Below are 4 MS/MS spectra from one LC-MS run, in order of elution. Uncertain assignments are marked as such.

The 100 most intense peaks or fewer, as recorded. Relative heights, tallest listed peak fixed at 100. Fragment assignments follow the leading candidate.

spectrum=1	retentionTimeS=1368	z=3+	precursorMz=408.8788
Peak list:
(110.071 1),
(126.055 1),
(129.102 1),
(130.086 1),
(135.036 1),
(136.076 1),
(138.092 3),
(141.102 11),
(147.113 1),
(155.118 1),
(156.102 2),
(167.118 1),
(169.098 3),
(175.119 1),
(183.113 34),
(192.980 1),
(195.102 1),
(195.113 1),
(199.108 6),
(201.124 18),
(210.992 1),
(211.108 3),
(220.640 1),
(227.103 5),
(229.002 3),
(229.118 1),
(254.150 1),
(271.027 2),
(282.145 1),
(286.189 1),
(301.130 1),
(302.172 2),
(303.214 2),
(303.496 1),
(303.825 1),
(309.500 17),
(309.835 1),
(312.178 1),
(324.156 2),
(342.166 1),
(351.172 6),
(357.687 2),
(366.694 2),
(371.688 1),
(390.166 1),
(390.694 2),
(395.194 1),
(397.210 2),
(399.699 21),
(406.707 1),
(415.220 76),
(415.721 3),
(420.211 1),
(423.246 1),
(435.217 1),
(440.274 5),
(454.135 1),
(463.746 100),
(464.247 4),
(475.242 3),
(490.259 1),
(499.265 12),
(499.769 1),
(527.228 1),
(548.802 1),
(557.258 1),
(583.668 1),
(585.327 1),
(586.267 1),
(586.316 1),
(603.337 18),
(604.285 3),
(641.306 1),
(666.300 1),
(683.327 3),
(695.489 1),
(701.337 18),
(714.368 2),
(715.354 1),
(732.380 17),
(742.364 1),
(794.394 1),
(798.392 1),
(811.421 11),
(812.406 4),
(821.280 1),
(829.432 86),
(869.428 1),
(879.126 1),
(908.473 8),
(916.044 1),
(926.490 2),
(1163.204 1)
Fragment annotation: -
Candidate: none found
Seems to contain ions of: EVAPPEYHRK [z=3] - y1 147.113, b2 229.118, y2 303.214, b4 397.210, y3 440.274, y4 603.337, y5 732.380, y6 829.432, y7 926.490

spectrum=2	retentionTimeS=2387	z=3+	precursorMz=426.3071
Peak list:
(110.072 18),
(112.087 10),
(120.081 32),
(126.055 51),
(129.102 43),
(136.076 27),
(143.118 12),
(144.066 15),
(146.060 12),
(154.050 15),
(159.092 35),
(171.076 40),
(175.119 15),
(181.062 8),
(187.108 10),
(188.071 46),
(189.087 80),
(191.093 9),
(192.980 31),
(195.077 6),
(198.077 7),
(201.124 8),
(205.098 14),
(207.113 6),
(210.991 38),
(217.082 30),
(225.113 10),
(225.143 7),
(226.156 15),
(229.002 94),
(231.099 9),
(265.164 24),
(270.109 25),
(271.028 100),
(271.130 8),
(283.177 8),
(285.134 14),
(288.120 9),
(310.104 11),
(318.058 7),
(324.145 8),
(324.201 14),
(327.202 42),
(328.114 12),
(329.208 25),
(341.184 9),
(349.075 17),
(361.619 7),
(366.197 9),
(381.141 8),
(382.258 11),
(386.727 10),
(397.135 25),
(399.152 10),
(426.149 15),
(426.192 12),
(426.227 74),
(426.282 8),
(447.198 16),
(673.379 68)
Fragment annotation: -
Candidate: no reliable match

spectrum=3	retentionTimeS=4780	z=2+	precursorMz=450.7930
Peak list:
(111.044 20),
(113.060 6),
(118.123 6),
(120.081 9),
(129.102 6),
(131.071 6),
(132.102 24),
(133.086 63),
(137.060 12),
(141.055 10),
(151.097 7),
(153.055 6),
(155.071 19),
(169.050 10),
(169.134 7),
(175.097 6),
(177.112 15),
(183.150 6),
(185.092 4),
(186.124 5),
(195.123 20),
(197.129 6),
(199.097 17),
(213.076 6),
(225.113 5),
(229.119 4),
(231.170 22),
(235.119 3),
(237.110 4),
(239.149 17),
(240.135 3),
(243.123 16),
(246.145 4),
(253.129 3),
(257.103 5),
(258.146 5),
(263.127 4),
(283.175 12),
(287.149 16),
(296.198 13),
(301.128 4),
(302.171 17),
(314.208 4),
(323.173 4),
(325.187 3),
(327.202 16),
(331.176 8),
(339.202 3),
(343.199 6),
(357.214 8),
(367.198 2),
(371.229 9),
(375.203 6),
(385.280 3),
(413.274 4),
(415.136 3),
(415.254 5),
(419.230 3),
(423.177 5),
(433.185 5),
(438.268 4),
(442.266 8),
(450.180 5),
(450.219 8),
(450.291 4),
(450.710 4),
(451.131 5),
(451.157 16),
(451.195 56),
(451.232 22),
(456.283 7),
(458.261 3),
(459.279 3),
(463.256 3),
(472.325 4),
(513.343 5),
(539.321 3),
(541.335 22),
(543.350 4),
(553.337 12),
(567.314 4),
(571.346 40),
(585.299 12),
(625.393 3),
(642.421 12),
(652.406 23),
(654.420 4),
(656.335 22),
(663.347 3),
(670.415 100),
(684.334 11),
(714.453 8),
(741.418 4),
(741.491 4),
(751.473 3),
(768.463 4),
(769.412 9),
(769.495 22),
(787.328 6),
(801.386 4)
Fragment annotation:
132.102 y1
231.170 y2
258.146 b2
357.214 b3
458.261 b4
571.346 b5
670.415 b6
240.135 b2-H2O
339.202 b3-H2O
553.337 b5-H2O
652.406 b6-H2O
751.473 b7-H2O
543.350 a5
642.421 a6
296.198 internal VTI-H2O
314.208 internal VTI
413.274 internal VTIV
Candidate: KEVTIVVL (prob. 85%) or KELISVVI (prob. 10%)
More than one peptide fits the precursor and some of the fragments.
Species: Homo sapiens

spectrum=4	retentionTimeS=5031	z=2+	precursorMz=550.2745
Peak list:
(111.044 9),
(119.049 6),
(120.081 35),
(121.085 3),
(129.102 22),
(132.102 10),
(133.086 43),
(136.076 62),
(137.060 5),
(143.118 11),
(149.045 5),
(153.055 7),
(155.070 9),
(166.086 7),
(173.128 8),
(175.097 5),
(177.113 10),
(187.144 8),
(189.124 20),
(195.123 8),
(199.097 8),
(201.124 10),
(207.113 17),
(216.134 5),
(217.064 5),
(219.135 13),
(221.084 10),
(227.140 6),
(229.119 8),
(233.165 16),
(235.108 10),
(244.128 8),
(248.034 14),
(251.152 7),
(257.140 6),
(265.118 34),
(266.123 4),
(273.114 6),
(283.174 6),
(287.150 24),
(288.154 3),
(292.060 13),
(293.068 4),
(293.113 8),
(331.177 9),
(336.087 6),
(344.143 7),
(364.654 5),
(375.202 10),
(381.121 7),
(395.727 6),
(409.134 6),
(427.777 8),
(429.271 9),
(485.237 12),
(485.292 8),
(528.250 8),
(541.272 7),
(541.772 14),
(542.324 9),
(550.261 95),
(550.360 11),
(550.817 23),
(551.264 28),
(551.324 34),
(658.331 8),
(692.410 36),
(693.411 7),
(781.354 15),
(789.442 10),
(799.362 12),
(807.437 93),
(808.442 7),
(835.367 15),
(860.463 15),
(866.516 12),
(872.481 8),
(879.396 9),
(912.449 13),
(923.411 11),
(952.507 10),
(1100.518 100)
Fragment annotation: -
Candidate: no peptide assigned

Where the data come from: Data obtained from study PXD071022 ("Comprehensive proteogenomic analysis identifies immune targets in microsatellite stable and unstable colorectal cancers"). This one is from Homo sapiens. Experimental condition: material: primary tumor tissue (colon); clinical group: colorectal adenocarcinoma; extract: HLA class I peptides (W6/32 immunoprecipitation). The peptides were not produced by a protease digestion step. Measurements were performed with Orbitrap Ascend as the instrument.